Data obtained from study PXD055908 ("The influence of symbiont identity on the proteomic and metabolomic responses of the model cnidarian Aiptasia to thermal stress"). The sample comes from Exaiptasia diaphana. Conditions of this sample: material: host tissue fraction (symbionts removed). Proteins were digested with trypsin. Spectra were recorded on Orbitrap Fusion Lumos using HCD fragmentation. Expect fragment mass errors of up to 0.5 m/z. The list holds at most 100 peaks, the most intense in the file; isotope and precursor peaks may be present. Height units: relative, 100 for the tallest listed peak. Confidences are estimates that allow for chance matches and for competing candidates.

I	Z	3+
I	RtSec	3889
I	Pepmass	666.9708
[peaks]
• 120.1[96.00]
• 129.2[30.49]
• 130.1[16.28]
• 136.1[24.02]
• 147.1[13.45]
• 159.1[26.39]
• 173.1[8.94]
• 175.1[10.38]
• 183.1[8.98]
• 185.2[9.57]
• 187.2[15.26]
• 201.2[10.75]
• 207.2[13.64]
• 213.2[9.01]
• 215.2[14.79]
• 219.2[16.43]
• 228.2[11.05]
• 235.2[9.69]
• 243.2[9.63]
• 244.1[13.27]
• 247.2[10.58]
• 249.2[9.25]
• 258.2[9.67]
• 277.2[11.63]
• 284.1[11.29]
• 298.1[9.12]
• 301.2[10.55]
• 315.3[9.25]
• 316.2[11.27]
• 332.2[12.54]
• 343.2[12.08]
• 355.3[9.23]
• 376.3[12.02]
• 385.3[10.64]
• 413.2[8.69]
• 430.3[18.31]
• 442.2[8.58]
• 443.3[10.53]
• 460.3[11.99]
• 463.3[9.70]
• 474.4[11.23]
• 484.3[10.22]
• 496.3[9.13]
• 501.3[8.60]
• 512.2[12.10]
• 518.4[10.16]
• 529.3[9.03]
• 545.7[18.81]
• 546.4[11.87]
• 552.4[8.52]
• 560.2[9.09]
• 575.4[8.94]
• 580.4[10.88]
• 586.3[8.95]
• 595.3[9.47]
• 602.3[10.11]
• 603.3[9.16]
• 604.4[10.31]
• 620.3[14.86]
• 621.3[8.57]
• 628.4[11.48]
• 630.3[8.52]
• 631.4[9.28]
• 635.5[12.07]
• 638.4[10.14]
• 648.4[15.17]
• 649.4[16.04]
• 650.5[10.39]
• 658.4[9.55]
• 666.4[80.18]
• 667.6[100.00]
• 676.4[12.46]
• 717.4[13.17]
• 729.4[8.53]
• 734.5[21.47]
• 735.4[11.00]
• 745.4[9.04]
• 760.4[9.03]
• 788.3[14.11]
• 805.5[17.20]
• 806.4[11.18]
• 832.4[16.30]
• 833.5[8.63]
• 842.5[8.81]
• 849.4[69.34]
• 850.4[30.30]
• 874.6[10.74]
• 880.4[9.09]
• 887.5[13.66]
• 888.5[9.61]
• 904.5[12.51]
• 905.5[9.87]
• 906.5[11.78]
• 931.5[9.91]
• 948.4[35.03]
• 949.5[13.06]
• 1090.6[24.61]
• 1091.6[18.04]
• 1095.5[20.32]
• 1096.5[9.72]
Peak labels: {"120.1": "imm F", "129.2": "y1-H2O", "147.1": "y1", "284.1": "b2-NH3", "301.2": "b2", "315.3": "y3-NH3", "332.2": "y3", "413.2": "b3-NH3", "430.3": "b3", "443.3": "y4-NH3", "460.3": "y4", "512.2": "b4-NH3", "529.3": "b4", "602.3": "y5-H2O", "620.3": "y5", "676.4": "b5", "717.4": "y6-NH3", "734.5": "y6", "735.4": "y6 isotope", "788.3": "b6-NH3", "805.5": "b6", "806.4": "b6 isotope", "832.4": "y7-NH3", "833.5": "y7-NH3 isotope", "849.4": "y7", "850.4": "y7 isotope", "887.5": "b7-NH3", "888.5": "b7-NH3 isotope", "904.5": "b7", "948.4": "y8", "949.5": "y8 isotope", "1095.5": "y9", "1096.5": "y9 isotope"}
ID: WNEVFEVFVDNC[+57.0215]QGQK (confidence 0.99)
Formula: C89H127N23O28S
Bond coverage: 13 of 15
Order not fixed by the main ion series: W1-N2, G14-Q15